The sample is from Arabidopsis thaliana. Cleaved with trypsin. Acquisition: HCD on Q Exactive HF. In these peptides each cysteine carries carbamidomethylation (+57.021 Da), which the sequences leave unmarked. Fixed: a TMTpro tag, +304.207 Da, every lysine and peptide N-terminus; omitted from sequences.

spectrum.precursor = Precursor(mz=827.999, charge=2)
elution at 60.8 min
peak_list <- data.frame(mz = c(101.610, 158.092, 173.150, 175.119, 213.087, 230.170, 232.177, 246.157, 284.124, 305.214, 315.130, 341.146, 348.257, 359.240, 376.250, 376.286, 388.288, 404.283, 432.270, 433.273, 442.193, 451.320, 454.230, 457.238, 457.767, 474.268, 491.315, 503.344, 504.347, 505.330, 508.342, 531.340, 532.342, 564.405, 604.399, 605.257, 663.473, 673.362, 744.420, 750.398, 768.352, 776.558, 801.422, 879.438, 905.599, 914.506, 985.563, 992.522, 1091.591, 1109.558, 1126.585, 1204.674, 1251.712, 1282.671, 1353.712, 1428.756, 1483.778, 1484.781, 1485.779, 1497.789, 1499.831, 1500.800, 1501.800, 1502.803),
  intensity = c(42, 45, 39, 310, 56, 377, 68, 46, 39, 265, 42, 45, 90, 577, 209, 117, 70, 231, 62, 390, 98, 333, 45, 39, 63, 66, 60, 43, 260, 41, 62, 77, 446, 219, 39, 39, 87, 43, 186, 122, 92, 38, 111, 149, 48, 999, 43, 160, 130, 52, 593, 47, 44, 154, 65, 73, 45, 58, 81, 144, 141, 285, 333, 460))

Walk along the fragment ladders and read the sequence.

In neutral form, the 2+ precursor at m/z 827.999 has a mass of 1653.983 Da.

y ions, from the C-terminus, starting at water plus a proton (19.018):
y1 451.320: +432.302 = K(+304.21)
y2 564.405: +113.085 = L/I
y3 663.473: +99.068 = V
y4 776.558: +113.085 = L/I
y5 905.599: +129.041 = E
y 1251.712: +346.113 = a gap that may be C(+57.02) + W (this step gives no order)
What is left from the last y ion to MH+: 403.28 = V with the terminal +304.21

With a proton (1.007) as the starting point, the b ladder from the N-terminus reads:
b1 404.283: +403.276 = V with the terminal +304.21
b2 491.315: +87.032 = S
b 750.398: +259.083 = a gap that may be C(+57.02) + V, or M + Q (this step gives no order)
b 879.438: +129.040 = E
b 992.522: +113.084 = L/I
b 1091.591: +99.069 = V
b 1204.674: +113.083 = L/I
The whole peptide (MH+ - H2O) lies 432.31 above the last b ion, matching K(+304.21)

Partial sequence: VS[259.083]ELVLK. Read L as L or I.

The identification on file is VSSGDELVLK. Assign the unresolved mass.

Gap 259.083 -> SGD (259.080)
Its calculated mass is 1653.980 Da, and the precursor gives 1653.983.

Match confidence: secure
Labelled peaks: 305.214 = whole tag; 376.286 = a1; 404.283 = b1; 451.320 = y1; 491.315 = b2; 564.405 = y2; 663.473 = y3; 750.398 = b5; 776.558 = y4; 879.438 = b6; 905.599 = y5; 992.522 = b7; 1091.591 = b8; 1204.674 = b9; 1251.712 = y9